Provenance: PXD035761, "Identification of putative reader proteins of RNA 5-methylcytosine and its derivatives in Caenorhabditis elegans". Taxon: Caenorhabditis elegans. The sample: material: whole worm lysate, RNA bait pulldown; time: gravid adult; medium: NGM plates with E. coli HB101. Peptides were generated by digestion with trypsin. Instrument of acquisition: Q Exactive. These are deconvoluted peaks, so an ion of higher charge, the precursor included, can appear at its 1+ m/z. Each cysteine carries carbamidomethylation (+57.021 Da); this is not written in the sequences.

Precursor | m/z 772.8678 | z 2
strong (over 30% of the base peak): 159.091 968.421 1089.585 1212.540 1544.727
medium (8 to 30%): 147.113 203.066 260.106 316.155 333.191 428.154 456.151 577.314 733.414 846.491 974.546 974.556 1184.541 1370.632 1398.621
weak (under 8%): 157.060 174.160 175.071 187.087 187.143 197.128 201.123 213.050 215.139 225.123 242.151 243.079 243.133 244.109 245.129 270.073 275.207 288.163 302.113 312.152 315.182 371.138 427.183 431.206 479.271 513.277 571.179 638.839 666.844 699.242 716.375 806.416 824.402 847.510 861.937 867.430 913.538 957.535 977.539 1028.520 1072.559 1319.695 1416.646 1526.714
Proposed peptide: DN[Ammonia-loss]GWDQLRPFWK (confidence 0.75) / anything else (confidence 0.25)
Observed mass: 1543.721 Da
Annotated peaks: 147.113 [y1], 159.091 [imm(W)], 213.050 [b2], 242.151 [int. QL], 244.109 [int. GW], 245.129 [int. PF], 270.073 [b3], 302.113 [int. WD], 315.182 [y2-H2O], 333.191 [y2], 428.154 [a4], 431.206 [int. PFW], 456.151 [b4], 479.271 [y7-NH3 2+], 513.277 [int. DQLR], 571.179 [b5], 577.314 [y4], 666.844 [y10 2+], 699.242 [b6], 733.414 [y5], 846.491 [y6], 957.535 [y7-NH3], 968.421 [b8], 974.556 [y7], 1072.559 [y8-NH3], 1089.585 [y8], 1184.541 [a10], 1212.540 [b10], 1370.632 [a11], 1398.621 [b11], 1544.727 [precursor]